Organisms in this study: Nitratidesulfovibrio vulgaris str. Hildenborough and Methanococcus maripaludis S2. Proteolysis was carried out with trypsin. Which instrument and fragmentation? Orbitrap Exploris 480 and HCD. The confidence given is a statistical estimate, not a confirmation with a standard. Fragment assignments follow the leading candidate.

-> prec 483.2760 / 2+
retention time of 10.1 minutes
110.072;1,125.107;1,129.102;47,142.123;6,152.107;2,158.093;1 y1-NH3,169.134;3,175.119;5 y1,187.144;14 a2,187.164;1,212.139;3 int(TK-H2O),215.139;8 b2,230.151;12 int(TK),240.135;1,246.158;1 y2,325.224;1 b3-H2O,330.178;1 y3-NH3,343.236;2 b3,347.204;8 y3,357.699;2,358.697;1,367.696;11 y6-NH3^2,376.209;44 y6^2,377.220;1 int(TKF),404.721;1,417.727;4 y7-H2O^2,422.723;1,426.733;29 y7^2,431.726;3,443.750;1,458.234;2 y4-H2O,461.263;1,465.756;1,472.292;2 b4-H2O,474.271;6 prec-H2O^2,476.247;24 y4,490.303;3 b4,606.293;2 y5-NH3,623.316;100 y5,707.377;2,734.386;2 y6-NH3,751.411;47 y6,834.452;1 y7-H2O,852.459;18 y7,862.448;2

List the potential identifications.
LTKFETAR, confident, 99%